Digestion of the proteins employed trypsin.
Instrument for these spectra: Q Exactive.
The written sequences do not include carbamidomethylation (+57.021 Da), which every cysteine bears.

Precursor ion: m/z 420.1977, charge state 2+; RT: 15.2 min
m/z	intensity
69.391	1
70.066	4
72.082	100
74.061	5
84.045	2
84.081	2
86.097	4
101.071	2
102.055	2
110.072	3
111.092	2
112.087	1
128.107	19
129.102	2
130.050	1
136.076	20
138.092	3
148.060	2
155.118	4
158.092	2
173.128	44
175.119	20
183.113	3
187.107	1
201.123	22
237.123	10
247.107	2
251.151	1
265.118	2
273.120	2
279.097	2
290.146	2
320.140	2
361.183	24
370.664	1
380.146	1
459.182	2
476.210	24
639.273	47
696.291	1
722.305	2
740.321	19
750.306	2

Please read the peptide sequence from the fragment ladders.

The neutral mass of the precursor (m/z 420.1977, 2+) is 838.381 Da.

Start at 19.018 (water plus a proton) and follow the y series from the C-terminus:
y1 175.119: +156.101 = R
y2 290.146: +115.027 = D
y3 361.183: +71.037 = A
y4 476.210: +115.027 = D
y5 639.273: +163.063 = Y
y6 740.321: +101.048 = T
From: last y ion; to: whole peptide (MH+); difference: 99.07 = V

The match is VTYDADR (calculated mass 838.382 Da).

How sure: confident, 99%
Fragment matches: [(175.12, "y1"), (290.15, "y2"), (361.18, "y3"), (476.21, "y4"), (639.27, "y5"), (320.14, "y5^2"), (740.32, "y6"), (370.66, "y6^2"), (201.12, "b2"), (158.09, "y1-NH3"), (273.12, "y2-NH3"), (459.18, "y4-NH3"), (722.31, "y6-H2O"), (183.11, "b2-H2O"), (173.13, "a2"), (237.12, "int(TY-CO)"), (247.11, "int(TY-H2O)"), (265.12, "int(TY)"), (279.10, "int(YD)"), (380.15, "int(TYD)"), (72.08, "imm. V"), (74.06, "imm. T"), (112.09, "imm. R-NH3"), (136.08, "imm. Y")]